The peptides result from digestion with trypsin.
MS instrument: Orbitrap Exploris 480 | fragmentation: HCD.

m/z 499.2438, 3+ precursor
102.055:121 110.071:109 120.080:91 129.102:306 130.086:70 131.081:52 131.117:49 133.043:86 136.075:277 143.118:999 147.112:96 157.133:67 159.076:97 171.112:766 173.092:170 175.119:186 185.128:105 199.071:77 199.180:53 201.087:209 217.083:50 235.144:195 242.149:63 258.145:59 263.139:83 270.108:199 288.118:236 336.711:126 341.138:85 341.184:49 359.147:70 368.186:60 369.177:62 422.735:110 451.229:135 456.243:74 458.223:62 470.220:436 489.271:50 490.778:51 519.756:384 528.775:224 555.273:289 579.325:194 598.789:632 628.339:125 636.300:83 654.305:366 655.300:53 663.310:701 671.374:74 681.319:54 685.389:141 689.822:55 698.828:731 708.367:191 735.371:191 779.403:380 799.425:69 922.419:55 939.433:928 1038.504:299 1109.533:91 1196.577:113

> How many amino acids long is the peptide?
Residues: 13.

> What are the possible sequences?
#1 VAESAVC(+57.02)AEKFER (99%)

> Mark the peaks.
175.119 (y1), 451.229 (y3), 579.325 (y4), 708.367 (y5), 779.403 (y6), 939.433 (y7), 470.220 (y7^2), 1038.504 (y8), 519.756 (y8^2), 1109.533 (y9), 555.273 (y9^2), 1196.577 (y10), 598.789 (y10^2), 663.310 (y11^2), 698.828 (y12^2), 171.112 (b2), 458.223 (b5), 654.305 (y11-H2O^2), 689.822 (y12-H2O^2), 369.177 (b4-H2O), 143.118 (a2), 131.081 (internal SA-CO), 159.076 (internal SA), 173.092 (internal AE-CO), 199.071 (internal ES-H2O), 201.087 (internal AE), 217.083 (internal ES), 258.145 (internal EK), 270.108 (internal AES-H2O), 288.118 (internal AES), 102.055 (imm E), 120.080 (imm F), 133.043 (imm C(cam))

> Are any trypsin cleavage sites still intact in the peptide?
Total missed: 1 (after K10).